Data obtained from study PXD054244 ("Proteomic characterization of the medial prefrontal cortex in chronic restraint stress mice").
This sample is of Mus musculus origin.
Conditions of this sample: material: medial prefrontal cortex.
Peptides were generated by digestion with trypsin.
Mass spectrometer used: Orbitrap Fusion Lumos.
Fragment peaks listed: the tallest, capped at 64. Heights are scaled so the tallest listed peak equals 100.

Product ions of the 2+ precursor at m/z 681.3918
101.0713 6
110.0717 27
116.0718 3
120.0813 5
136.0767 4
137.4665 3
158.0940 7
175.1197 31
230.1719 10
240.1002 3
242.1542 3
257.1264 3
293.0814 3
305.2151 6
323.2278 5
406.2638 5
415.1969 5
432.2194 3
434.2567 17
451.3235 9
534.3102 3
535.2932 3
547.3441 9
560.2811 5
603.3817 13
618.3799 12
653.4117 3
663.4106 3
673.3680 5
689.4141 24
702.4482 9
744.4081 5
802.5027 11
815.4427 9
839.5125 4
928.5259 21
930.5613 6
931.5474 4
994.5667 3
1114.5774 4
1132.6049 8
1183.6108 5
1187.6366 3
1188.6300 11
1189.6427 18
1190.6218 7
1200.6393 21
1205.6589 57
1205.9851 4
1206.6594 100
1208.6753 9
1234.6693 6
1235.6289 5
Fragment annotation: {"175.1197": "y1", "432.2194": "y3", "560.2811": "y4", "673.3680": "y5", "744.4081": "y6", "815.4427": "y7", "928.5259": "y8", "434.2567": "b1", "547.3441": "b2", "618.3799": "b3", "689.4141": "b4", "802.5027": "b5", "930.5613": "b6", "158.0940": "y1-NH3", "415.1969": "y3-NH3", "406.2638": "a1", "101.0713": "Imm-Q", "305.2151": "intact tag"}
Best candidate: [TMTpro]-EIAALQQER - 99%
Monoisotopic mass: 1360.7635 Da
Intensity explained: 33%
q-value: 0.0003
Source protein: Rootletin (Crocc, Q8CJ40)
Observed mass: 1360.769 Da
Residues the ladder does not order: Q7-E8